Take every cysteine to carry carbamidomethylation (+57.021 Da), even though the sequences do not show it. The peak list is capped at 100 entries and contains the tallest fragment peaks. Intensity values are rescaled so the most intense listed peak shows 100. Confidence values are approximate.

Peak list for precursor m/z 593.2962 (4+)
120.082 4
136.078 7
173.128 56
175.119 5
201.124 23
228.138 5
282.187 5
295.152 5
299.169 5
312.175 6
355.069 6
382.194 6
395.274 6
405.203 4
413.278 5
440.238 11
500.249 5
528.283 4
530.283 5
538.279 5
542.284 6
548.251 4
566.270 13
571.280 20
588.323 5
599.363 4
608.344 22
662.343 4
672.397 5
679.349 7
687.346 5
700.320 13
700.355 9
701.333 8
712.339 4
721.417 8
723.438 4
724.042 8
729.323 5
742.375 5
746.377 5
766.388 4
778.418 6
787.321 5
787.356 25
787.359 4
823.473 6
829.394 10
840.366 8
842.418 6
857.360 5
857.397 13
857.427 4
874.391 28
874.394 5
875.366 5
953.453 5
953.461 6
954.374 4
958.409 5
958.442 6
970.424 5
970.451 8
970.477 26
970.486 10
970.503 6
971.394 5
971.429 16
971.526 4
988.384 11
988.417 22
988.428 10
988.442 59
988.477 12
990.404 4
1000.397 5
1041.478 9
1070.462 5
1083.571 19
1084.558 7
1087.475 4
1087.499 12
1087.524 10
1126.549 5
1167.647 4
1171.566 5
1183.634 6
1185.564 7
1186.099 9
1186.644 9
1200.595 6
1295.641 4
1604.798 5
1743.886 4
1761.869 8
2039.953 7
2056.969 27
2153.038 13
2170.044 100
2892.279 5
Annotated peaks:
136.078 → imm. Y
173.128 → a2
175.119 → y1
201.124 → b2
295.152 → y2-NH3
312.175 → y2
440.238 → y3
571.280 → y4
700.320 → y5
766.388 → b7
787.356 → y6
857.360 → y7-NH3
874.391 → y7
970.424 → y8-H2O
971.394 → y8-NH3
988.428 → y8
1070.462 → y9-NH3
1087.499 → y9
1200.595 → y10
1604.798 → y13
2039.953 → y17-NH3
2056.969 → y17
2153.038 → y18-NH3
2170.044 → y18
Proposed sequence: SLLNNSHLYQLVNSSEMQHR (high, 99%)
Elemental formula: C100H160N32O33S
Theoretical neutral mass: 2369.1546 Da
Explained intensity: 40%
Bond coverage: 13 of 19
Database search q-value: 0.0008
Order taken from the database: S1-L2, N4-H7, L8-Q10

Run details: The sample comes from Schistosoma haematobium. Experimental condition: strain: Egyptian strain. Protease: trypsin. Data were collected on TripleTOF 5600.